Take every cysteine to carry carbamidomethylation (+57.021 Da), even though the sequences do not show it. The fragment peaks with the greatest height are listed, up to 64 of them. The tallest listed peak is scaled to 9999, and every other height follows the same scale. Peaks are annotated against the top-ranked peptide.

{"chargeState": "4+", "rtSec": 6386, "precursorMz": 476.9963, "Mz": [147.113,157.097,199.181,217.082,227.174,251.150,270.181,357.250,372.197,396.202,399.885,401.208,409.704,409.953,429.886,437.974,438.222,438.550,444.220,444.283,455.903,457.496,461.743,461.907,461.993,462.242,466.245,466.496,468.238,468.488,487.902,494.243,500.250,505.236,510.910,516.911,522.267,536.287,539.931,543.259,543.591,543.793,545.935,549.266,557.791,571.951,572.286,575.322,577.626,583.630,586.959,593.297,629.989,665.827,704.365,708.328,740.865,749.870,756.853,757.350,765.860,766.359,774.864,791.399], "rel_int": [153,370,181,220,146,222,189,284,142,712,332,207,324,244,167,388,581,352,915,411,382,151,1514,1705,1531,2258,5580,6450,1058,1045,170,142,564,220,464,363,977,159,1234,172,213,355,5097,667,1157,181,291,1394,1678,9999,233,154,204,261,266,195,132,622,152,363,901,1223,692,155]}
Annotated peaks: 147.113 y1; 157.097 b1; 217.082 internal SE; 251.150 internal LH; 270.181 b2; 357.250 y3; 372.197 b9+++; 396.202 y7++; 399.885 y10+++; 401.208 b10+++; 409.704 y14++++; 409.953 y14++++ iso1; 437.974 y15++++; 438.222 y15++++ iso1; 444.220 b11+++; 444.283 y4; 461.907 y12+++; 462.242 y12+++ iso1; 487.902 b12+++; 500.250 y13+++; 516.911 b13+++; 522.267 b4; 545.935 y14+++; 549.266 b14+++; 557.791 b9++; 575.322 y5; 583.630 y15+++; 586.959 b15+++; 665.827 b11++; 704.365 y6; 708.328 b6; 740.865 y13-H2O++; 749.870 y13++; 765.860 b13-H2O++; 766.359 b13-H2O++ iso1; 774.864 b13++; 791.399 y7
Leading candidate: (+43.01)-ILHDADRIHSEMSPLK
Probability correct: 80%
Other contenders: something else, probability 20%
Measured neutral mass: 1903.956 Da

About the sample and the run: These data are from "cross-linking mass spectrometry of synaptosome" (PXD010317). This sample is of Mus musculus origin. Sample conditions: run type: fraction series; strain: C57BL/6; material: hippocampus; extract: synaptosome fraction; treatment: DSSO cross-linking; fraction: SCX fraction 18. The proteins had been digested by trypsin. Measured on LTQ Orbitrap Elite (CID).